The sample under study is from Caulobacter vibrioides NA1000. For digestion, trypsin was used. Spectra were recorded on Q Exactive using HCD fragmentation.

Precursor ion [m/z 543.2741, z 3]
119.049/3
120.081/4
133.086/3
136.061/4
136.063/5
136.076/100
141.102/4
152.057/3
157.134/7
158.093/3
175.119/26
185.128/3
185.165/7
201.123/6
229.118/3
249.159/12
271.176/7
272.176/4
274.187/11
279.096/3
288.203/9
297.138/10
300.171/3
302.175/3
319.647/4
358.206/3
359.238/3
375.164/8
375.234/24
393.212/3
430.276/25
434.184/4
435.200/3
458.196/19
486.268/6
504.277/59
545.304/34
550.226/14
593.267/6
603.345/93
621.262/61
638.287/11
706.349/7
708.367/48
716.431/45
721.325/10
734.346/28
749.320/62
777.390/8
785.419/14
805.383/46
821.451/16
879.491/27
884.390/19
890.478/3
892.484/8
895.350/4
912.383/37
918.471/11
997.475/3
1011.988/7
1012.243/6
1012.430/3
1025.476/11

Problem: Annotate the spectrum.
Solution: 175.119 is y1 +R, 288.203 is y2 +I, 375.234 is y3 +S, 504.277 is y4 +E, 603.345 is y5 +V, 302.175 is y5++, 716.431 is y6 +L, 879.491 is y7 +Y, 458.196 is b4, 621.262 is b5 +Y, 749.320 is b6 +Q, 375.164 is b6++, 912.383 is b7 +Y, 1025.476 is b8 +L, 158.093 is y1-NH3, 271.176 is y2-NH3, 358.206 is y3-NH3, 486.268 is y4-H2O, 895.350 is b7-NH3, 593.267 is a5, 721.325 is a6, 884.390 is a7, 997.475 is a8, 201.123 is SI internal, 229.118 is VE internal, 136.076 is immonium Y

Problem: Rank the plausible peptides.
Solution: DRDAYQYLVESIR
Estimated probability: 99%

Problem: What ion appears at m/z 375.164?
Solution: What appears at m/z 375.164 is b6++, namely the first 6 residues (DRDAYQ), charge 2+.